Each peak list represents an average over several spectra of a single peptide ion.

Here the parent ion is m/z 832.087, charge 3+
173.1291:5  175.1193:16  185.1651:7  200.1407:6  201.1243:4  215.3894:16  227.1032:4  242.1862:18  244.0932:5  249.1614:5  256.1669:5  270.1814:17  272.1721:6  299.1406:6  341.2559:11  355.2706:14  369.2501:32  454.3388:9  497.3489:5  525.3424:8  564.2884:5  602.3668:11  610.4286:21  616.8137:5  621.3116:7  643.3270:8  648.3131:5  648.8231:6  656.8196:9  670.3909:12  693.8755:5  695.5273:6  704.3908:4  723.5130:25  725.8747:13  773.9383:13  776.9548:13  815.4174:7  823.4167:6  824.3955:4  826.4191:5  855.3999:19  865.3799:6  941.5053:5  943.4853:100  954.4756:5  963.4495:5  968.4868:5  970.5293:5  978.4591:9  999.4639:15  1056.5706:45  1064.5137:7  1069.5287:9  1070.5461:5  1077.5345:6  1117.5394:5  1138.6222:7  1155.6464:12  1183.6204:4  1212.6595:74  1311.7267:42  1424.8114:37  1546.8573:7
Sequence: LRVHTEYNNNALTLPDYFTGR
Match confidence: 0.90
Modifications: none | Chemical formula: C111H168N32O34 | Share of listed intensity explained: 19% | Backbone bonds with an ion: 9 of 20
Peak annotations:
175.12 → y1
341.26 → a3
369.25 → b3
564.29 → b9++
621.31 → b10++
643.33 → y5
648.31 → b11-NH3++
648.82 → b11-NH3++ M+1
656.82 → b11++
826.42 → precursor-NH3+++
855.40 → y7
968.49 → y8
999.46 → b17-NH3++
1069.53 → y9
1070.55 → y9 M+1

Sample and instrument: Taxon: Escherichia coli. Fragmented using HCD.